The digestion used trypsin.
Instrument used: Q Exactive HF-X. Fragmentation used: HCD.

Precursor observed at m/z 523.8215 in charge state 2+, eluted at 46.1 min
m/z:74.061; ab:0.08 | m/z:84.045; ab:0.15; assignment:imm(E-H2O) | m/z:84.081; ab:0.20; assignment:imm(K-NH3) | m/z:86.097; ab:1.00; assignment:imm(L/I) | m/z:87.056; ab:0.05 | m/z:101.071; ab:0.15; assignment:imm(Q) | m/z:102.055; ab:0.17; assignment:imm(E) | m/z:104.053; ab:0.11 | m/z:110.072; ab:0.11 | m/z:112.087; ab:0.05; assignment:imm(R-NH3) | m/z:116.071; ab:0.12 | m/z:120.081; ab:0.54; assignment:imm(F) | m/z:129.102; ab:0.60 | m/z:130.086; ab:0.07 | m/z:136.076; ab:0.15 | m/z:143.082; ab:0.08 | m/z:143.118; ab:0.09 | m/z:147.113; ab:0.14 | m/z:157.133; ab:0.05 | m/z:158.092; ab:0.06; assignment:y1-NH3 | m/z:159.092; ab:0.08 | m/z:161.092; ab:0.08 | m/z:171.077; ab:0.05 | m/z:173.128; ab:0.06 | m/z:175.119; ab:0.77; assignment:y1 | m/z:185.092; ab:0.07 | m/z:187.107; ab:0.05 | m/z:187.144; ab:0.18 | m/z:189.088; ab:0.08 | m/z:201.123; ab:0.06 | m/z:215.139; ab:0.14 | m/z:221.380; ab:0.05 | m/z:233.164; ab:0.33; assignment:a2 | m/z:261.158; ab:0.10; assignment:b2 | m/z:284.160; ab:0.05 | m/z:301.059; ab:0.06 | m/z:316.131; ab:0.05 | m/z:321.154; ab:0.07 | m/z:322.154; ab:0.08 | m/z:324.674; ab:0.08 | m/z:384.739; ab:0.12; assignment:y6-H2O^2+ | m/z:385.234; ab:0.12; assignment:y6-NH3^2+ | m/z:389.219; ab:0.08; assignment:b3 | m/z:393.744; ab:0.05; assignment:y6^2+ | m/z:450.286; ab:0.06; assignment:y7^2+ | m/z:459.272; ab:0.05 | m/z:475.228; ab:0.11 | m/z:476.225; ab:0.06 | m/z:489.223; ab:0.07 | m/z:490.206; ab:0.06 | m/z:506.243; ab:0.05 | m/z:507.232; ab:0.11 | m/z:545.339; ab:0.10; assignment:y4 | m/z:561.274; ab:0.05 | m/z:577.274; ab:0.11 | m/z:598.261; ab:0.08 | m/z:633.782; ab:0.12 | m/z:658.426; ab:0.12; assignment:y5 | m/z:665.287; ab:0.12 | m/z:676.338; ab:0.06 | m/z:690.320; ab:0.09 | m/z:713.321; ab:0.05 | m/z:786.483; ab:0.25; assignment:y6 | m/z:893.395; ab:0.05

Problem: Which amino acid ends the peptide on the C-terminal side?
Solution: That is arginine (R).

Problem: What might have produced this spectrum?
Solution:
1. FIQLKLER | near certain, 98%
Probable co-eluting peptide: YRTDEVEVTWRD/3 at m/z 523.58, with 476.225 y3, 577.274 y4, 665.287 b5, 676.338 y5, 893.395 b7